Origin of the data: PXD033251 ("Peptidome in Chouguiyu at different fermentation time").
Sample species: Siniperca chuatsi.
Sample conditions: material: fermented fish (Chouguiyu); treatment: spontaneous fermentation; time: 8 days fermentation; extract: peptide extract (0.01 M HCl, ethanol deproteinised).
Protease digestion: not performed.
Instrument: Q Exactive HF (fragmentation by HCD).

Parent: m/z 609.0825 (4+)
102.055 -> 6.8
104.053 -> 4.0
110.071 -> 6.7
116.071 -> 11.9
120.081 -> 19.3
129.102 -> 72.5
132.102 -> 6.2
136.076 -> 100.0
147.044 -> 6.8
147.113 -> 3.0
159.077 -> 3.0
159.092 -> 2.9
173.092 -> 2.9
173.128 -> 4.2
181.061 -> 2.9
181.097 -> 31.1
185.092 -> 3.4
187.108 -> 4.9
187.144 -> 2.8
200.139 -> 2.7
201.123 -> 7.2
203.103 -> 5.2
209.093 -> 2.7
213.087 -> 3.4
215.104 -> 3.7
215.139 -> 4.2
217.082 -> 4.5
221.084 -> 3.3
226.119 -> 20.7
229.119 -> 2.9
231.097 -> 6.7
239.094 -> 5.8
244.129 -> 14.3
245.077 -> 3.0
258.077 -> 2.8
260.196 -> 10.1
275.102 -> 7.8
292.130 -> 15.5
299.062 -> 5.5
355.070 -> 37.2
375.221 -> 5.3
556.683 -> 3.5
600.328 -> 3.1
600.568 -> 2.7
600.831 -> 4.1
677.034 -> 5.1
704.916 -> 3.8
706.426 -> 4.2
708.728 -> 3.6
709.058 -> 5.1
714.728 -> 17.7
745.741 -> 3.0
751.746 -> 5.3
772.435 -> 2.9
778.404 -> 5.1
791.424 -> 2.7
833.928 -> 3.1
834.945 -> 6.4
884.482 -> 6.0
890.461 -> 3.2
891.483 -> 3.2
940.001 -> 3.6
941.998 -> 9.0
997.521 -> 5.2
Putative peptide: YQTEEDKKNVVRLQDLVDKL - 0.90
Mods: none | Precursor mass error: +4.0 ppm | Cleavages seen: 6 of 19 | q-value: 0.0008
Peak assignments: 132.102 = y1, 260.196 = y2, 375.221 = y3, 706.426 = y12(2+), 556.683 = y14(3+), 714.728 = y18(3+), 292.130 = b2, 275.102 = b2-17, 102.055 = imm. E, 136.076 = imm. Y